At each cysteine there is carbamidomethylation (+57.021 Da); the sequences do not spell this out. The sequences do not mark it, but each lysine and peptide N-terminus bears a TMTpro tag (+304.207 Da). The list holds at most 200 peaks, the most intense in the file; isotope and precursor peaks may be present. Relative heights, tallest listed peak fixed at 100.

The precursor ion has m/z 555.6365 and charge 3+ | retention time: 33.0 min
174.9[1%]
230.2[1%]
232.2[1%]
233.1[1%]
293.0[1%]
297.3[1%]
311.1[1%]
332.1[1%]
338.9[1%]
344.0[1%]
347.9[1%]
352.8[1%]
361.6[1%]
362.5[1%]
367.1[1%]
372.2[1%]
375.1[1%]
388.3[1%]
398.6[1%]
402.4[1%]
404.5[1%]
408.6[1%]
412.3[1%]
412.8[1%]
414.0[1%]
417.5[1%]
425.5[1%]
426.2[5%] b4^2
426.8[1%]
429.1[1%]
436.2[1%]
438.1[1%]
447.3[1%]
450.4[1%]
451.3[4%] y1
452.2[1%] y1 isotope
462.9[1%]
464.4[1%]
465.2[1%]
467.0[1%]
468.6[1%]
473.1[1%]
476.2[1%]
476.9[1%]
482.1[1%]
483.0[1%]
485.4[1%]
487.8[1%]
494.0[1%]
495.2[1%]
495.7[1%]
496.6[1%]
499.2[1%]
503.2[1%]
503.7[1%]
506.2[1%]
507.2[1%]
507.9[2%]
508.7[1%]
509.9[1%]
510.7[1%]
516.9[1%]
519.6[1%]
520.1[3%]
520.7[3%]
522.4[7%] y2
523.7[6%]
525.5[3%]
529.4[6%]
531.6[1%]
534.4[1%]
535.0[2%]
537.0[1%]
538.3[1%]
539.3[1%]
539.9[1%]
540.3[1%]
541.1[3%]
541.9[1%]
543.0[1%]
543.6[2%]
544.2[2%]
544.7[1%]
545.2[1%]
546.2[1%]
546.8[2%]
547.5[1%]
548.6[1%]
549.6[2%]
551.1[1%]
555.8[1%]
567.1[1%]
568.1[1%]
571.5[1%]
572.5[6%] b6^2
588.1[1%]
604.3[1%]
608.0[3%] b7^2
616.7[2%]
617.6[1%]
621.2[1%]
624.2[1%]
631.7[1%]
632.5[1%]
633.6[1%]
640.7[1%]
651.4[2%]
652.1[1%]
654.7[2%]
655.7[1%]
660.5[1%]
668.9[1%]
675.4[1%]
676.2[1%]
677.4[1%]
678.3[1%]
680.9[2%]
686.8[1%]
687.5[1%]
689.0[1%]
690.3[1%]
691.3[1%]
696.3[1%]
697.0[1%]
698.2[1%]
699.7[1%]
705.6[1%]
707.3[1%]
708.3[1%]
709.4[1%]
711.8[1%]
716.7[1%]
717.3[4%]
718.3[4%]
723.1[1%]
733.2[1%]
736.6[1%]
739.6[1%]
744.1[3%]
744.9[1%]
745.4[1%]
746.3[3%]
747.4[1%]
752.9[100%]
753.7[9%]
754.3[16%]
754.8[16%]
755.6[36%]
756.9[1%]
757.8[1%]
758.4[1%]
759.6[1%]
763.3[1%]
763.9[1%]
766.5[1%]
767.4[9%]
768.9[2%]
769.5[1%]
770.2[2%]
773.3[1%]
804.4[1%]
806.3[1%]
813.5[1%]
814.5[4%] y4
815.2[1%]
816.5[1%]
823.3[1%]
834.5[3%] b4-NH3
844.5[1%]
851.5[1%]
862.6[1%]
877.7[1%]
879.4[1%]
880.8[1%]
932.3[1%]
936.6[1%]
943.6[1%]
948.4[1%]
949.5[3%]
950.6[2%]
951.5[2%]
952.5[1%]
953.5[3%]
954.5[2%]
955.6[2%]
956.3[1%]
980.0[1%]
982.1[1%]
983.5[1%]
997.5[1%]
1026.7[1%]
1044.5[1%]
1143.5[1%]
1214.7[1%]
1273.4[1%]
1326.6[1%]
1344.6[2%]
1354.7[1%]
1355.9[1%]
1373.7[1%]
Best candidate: CRTEYEAK (0.90)
Theoretical neutral mass: 1663.8849 Da
Error: +1.7 ppm
Explained intensity: 9%
Backbone bonds with an ion: 3 of 7
Measured neutral mass: 1663.888 Da

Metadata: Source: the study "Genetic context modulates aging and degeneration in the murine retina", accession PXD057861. Origin (species): Mus musculus. Recorded for this sample: material: retina; mixed conditions: nine mouse strains at 4, 12 and 18 months, both sexes, plus pooled carrier channel. Enzyme used for proteolysis: trypsin. Spectra were recorded on Orbitrap Eclipse using CID fragmentation. Expect fragment mass errors of up to 0.5 m/z.